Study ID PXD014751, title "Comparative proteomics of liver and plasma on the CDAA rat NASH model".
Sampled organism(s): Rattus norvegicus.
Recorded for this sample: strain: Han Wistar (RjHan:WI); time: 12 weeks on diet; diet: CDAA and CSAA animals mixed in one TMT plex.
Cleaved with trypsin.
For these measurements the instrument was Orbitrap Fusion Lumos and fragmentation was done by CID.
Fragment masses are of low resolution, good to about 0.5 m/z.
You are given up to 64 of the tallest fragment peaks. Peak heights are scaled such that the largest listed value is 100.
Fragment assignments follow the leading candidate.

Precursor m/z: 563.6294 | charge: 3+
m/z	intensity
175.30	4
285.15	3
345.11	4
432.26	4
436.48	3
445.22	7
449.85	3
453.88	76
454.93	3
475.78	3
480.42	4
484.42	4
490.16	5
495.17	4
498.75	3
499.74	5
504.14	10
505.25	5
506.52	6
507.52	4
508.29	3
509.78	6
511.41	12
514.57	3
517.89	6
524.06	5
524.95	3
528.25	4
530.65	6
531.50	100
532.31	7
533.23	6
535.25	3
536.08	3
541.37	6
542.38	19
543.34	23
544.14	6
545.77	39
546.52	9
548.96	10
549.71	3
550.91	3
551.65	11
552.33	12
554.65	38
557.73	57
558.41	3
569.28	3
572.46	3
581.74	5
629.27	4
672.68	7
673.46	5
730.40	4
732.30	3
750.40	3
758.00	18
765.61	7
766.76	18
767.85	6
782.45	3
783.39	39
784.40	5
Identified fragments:
y7++	453.88
y8++ +D	511.41
b1 +(tmt)-D	345.11
b5	783.39
b7++ +SH	504.14
b11++	758.00
precursor-H2O+++	557.73
b5 isotope	784.40
Match: (tmt)-DSHVDSHLHTRR
Probability: 0.99
Modifications: a TMT 6/10/11-plex tag on the N-terminus
Molecular formula: C67[13C]4H114N25[15N]O22
Error: -2.5 ppm
Matched intensity: 32%
Bond coverage: 5 of 11
Source protein: Aminomethyltransferase (Amt, Q5XI85)
Taxon: Rattus norvegicus
Order not shown by the fragments: S2-V4, S6-H7, L8-R11